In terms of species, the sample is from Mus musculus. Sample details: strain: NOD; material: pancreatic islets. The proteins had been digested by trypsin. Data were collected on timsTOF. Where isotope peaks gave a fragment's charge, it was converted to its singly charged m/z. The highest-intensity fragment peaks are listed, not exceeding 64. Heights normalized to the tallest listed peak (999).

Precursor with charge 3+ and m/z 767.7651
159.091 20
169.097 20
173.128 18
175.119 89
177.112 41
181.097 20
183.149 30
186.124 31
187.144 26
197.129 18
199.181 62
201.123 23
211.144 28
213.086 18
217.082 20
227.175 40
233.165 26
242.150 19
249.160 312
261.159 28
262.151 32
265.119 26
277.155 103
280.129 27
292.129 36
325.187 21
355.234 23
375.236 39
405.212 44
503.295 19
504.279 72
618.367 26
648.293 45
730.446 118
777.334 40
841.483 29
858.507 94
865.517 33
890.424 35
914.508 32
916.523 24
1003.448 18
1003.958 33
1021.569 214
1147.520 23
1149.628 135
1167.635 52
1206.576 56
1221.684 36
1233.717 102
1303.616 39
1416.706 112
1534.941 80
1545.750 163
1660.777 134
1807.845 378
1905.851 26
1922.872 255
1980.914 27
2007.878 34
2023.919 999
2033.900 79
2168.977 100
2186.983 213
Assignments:
| m/z | ion |
|---|---|
| 175.12 | y1 +R |
| 262.15 | y2 +S |
| 375.24 | y3 +I |
| 504.28 | y4 +E |
| 730.45 | y6 +LI |
| 858.51 | y7 +Q |
| 1021.57 | y8 +Y |
| 1221.68 | y10 +SI |
| 227.18 | b2 +LL |
| 355.23 | b3 +Q |
| 865.52 | b7 |
| 1167.64 | b10 +SQS |
| 841.48 | y7-NH3 |
| 1149.63 | b10-H2O |
| 199.18 | a2 |
| 405.21 | int. IYQ |
Call: LLQK[Carbamidomethyl]PLDSQSIYQLIEISR
Posterior probability: 0.45
Runners-up: LLQKPLD[Carbamidomethyl]SQSIYQLIEISR [0.25]
Measured neutral mass: 2300.273 Da